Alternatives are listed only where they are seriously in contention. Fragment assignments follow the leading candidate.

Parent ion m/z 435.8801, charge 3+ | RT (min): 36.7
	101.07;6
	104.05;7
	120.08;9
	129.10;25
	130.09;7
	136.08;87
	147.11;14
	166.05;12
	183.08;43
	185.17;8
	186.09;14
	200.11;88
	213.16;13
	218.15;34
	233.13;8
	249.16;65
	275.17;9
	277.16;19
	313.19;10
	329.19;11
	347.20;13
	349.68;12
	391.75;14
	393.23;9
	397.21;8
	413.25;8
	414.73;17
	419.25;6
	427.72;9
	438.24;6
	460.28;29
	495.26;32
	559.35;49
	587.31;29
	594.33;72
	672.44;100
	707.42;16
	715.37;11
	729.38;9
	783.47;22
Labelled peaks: 147.11 y1+ +K, 729.38 y7+, 186.09 b2+ +AN, 130.09 y1-NH3+, 104.05 imm M, 136.08 imm Y
Best match: ANMPYTMVGGHK
Estimated confidence: probable
PTMs: none | Chemical formula: C56H88N16O16S2 | Intensity explained: 14% | Backbone bonds with an ion: 3 of 11 | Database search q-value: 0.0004 | Order not shown by the fragments: A1-N2, M3-Y5, T6-H11

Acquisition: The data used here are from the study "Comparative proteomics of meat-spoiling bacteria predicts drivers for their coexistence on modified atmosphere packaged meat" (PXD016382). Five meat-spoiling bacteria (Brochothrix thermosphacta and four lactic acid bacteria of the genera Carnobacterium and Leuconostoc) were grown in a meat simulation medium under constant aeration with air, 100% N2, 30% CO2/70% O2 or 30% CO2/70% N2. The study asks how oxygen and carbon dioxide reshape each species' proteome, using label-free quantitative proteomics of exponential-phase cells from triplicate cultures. The sample: material: bacterial cells; medium: meat simulation medium; time: exponential growth phase. The enzyme used for digestion was trypsin. Instrument used: Q Exactive HF-X. Fragmentation used: HCD.